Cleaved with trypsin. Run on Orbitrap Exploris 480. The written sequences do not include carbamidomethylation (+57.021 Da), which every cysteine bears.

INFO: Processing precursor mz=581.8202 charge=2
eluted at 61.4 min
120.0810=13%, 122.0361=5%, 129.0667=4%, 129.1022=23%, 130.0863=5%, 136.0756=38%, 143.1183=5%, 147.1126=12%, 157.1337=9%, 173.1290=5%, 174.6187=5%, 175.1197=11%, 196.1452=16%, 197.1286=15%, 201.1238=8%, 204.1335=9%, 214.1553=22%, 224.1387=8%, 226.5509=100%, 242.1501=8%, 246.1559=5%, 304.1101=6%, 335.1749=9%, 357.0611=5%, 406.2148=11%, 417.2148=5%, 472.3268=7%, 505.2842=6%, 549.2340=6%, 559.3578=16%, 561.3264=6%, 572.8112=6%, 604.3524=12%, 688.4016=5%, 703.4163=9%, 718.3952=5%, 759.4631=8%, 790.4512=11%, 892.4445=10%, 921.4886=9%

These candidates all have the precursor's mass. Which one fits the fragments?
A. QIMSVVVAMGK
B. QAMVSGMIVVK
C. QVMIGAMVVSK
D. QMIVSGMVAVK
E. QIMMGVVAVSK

A, that is, QIMSVVVAMGK. Matching the b and y ions to the spectrum gives 10 for A, 1 for B, 1 for C, 3 for D and 4 for E.

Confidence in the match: 0.99
Fragment ions:
129.1022 y1-18
130.0863 y1-17
147.1126 y1
204.1335 y2
214.1553 a2
224.1387 b2-18
242.1501 b2
335.1749 y3
406.2148 y4
417.2148 internal-MSVV
505.2842 y5
572.8112 precursor-18(2+)
604.3524 y6
703.4163 y7
790.4512 y8
921.4886 y9